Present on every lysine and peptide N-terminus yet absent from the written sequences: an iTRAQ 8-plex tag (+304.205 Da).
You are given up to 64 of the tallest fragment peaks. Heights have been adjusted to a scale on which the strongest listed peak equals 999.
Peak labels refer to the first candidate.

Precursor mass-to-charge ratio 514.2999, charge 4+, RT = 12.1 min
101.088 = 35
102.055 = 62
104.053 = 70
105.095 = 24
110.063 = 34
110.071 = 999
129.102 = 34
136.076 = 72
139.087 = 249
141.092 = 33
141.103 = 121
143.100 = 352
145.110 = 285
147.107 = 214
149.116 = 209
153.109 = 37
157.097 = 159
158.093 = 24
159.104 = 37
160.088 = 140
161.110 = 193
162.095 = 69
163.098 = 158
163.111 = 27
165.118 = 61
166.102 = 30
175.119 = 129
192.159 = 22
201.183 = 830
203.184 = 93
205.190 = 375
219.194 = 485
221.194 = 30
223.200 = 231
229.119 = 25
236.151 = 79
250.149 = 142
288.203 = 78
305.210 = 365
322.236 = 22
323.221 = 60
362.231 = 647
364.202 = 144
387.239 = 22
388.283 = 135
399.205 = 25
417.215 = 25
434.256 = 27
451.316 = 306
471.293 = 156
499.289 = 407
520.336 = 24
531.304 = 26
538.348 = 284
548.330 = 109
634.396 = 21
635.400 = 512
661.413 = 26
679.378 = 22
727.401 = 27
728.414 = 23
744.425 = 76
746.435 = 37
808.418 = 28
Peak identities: 451.32 [y1] | 538.35 [y2] | 635.40 [y3] | 362.23 [b1] | 499.29 [b2] | 250.15 [b2++] | 727.40 [b4] | 364.20 [b4++] | 387.24 [b5+++] | 520.34 [y2-H2O] | 746.44 [y4-H2O] | 471.29 [a2] | 661.41 [LDK internal] | 808.42 [DKME internal] | 102.06 [Imm-E] | 104.05 [Imm-M] | 110.07 [Imm-H] | 305.21 [intact tag]
Best hit: GHLDKMEPSK
Confidence: very strong
Mods: only the fixed ones; Molecular formula: C69[13C]21H152N23[15N]3O25S; Calculated monoisotopic mass: 2053.1758 Da; Precursor error: -2.6 ppm; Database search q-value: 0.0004; Precursor neutral mass: 2053.170 Da

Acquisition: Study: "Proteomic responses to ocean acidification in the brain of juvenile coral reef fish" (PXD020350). The sample was prepared from Acanthochromis polyacanthus. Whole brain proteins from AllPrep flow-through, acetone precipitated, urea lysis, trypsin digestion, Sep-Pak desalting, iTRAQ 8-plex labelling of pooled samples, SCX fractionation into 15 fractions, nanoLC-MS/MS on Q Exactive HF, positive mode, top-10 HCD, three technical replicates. Sample conditions: material: whole brain; time: juvenile, 5 weeks old; extract: protein, tryptic peptides, SCX fractionated; mixed channels: control and elevated CO2 (short-term, long-term, inter-generational) for sensitive and tolerant parental phenotypes. The protease used was trypsin. The data come from Q Exactive HF.